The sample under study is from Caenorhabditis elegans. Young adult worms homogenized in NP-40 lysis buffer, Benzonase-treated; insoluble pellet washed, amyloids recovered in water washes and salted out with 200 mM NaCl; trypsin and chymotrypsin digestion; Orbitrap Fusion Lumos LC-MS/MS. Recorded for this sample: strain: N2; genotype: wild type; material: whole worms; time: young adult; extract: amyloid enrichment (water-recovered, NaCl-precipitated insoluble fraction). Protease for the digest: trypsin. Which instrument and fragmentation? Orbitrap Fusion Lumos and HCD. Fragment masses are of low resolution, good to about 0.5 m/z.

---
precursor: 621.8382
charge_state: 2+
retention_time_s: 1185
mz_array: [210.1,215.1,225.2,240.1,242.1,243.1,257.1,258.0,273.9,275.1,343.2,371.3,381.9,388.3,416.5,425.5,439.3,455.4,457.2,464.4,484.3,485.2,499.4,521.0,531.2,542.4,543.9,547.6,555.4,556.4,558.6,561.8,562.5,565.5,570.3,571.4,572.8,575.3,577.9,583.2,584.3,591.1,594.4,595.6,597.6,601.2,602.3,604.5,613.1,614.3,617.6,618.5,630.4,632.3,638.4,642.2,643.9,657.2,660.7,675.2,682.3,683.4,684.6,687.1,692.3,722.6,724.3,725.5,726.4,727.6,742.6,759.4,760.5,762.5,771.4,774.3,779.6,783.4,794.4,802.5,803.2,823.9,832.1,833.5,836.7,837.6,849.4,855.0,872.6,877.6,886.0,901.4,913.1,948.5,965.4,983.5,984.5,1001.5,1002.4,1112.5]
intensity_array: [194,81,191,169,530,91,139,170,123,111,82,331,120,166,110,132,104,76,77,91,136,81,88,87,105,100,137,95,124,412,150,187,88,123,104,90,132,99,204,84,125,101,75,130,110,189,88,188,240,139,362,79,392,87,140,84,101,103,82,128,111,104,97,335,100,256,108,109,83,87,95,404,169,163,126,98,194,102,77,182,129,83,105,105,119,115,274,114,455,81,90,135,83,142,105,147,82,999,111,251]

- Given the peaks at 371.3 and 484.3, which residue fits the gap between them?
  The gap is 113.0, which matches leucine or isoleucine (L/I), residue mass 113.1.

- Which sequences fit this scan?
  * LQEIENQLQK: 99%

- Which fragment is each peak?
  y8 at 1001.5 | b2 at 242.1 | y7 at 872.6 | y9-H2O(2+) at 556.4 | y6 at 759.4 | y5 at 630.4 | b3 at 371.3 | y6+i at 760.5 | y3 at 388.3 | y8-H2O at 983.5 | y2-H2O at 257.1 | b4 at 484.3 | y8+i at 1002.4 | a3 at 343.2

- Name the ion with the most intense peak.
  The identity of the m/z 1001.5 peak is y8: the last 8 residues (EIENQLQK), charge 1+.

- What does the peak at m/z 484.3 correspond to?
  m/z 484.3 is due to b4, that is, the first 4 residues (LQEI), charge 1+.